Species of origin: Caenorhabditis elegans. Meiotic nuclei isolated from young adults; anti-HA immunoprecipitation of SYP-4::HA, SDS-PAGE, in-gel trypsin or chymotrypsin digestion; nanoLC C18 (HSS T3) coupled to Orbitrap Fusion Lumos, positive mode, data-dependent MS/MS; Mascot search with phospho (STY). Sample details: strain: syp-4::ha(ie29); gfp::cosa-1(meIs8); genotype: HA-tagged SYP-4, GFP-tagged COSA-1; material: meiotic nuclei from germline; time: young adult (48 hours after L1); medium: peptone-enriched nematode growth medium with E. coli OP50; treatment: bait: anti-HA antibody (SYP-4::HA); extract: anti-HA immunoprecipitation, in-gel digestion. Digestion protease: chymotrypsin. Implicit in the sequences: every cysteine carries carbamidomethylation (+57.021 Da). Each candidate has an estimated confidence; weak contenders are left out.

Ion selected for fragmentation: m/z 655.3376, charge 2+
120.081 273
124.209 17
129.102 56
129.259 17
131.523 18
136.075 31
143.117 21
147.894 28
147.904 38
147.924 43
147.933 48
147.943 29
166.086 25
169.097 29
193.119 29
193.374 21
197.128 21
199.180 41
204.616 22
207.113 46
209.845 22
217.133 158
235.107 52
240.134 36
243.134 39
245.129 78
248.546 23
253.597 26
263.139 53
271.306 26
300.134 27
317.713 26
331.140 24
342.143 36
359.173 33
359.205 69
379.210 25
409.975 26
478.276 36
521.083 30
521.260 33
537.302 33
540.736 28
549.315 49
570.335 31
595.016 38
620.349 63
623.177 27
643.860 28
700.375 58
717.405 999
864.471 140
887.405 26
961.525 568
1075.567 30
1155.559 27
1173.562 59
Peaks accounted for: [(166.086, "y1"), (379.210, "y3"), (478.276, "y4"), (549.315, "y5"), (620.349, "y6"), (717.405, "y7"), (359.205, "y7(2+)"), (864.471, "y8"), (961.525, "y9"), (1075.567, "y10"), (235.107, "b2"), (700.375, "y7-NH3"), (331.140, "b3-H2O"), (207.113, "a2"), (169.097, "internal-PA"), (217.133, "internal-PF-CO"), (240.134, "internal-PAA"), (245.129, "internal-PF"), (359.173, "internal-NPF"), (120.081, "imm. F")]
Ranking: {"FSNPFPAAVRGF": "99%"}
Theoretical neutral mass: 1308.6615 Da | Mass error: -0.7 ppm | Share of listed intensity explained: 71% | Bond coverage: 9 of 11 | Protein match: Propionyl-CoA carboxylase beta chain, mitochondrial (pccb-1, Q20676) | Order not shown by the fragments: F1-S2, R10-G11